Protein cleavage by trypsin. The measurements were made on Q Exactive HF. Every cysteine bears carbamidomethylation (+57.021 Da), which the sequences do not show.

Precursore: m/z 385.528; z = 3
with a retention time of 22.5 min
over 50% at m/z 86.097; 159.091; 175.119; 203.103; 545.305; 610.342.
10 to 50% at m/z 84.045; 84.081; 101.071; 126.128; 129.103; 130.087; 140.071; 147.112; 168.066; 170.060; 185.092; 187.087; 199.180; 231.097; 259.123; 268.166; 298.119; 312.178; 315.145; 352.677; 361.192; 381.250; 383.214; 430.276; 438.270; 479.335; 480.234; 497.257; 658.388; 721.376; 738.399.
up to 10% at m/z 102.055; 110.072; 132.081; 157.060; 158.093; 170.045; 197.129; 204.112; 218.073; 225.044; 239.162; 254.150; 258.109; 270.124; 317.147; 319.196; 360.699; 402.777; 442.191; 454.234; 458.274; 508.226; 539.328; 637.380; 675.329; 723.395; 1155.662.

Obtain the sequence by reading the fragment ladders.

In neutral form, the 3+ precursor at m/z 385.528 has a mass of 1153.562 Da.

The y ladder begins at 19.018 (water plus a proton) and is read from the C-terminus:
y1 175.119: +156.101 = R
y2 312.178: +137.059 = H
y3 383.214: +71.036 = A
y4 497.257: +114.043 = N
y5 610.342: +113.085 = L/I
y6 738.399: +128.057 = Q
Remainder from the last y ion to MH+: 416.17 = a gap that this step does not resolve

These singly charged ions give only part of the sequence: {416.17}QLNAHR. I and L are not distinguished.

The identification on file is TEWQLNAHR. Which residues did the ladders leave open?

TEW accounts for the 416.17 gap (calc. 416.170).
Its calculated mass is 1153.563 Da, and the precursor gives 1153.562.

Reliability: 99%
Fragment matches:
ion	m/z
imm(E-H2O)	84.05
imm(L/I)	86.10
imm(Q)	101.07
imm(E)	102.06
imm(H)	110.07
y(1)-NH3	158.09
imm(W)	159.09
y(1)	175.12
a(2)	203.10
b(2)	231.10
y(2)	312.18
int WQ	315.15
y(6)-NH3^2	361.19
y(3)	383.21
y(7)-NH3^2	454.23
y(4)-NH3	480.23
y(4)	497.26
y(5)	610.34
y(6)-NH3	721.38
y(6)	738.40